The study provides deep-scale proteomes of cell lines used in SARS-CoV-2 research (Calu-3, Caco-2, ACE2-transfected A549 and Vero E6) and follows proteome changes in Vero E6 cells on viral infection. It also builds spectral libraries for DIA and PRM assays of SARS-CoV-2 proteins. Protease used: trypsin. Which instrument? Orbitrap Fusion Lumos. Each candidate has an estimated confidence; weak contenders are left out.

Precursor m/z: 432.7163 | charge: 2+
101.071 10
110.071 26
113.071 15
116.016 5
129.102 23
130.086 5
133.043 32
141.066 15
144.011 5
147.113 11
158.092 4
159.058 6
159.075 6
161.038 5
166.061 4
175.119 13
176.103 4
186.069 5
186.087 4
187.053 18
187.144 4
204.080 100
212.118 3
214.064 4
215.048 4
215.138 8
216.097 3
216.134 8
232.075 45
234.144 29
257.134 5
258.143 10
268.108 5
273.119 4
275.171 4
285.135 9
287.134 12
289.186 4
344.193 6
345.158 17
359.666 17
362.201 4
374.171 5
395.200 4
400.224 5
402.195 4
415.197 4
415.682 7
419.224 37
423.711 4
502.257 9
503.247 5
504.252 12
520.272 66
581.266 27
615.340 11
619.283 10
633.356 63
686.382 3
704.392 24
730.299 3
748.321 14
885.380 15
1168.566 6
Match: C[+57.0215]ALTGQSK 99%
Modified residues: carbamidomethylation on C1; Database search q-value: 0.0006; Order taken from the database: none
Peak identities: 101.071 (Imm-Q) | 129.102 (y1-H2O+) | 130.086 (y1-NH3+) | 133.043 (a1+) | 141.066 (int(TG-H2O)) | 147.113 (y1+) | 158.092 (int(GQ-CO)) | 159.075 (int(TG)) | 186.087 (int(GQ)) | 187.144 (int(LT-CO)) | 204.080 (a2+) | 214.064 (b2-H2O+) | 215.138 (int(LT)) | 216.097 (int(QS)) | 216.134 (y2-H2O+) | 232.075 (b2+) | 234.144 (y2+) | 273.119 (int(GQS)) | 287.134 (int(TGQ)) | 344.193 (y3-H2O+) | 345.158 (b3+) | 362.201 (y3+) | 402.195 (y4-NH3+) | 419.224 (y4+) | 423.711 (parent-H2O++) | 502.257 (y5-H2O+) | 503.247 (y5-NH3+) | 520.272 (y5+) | 615.340 (y6-H2O+) | 633.356 (y6+) | 686.382 (y7-H2O+) | 704.392 (y7+)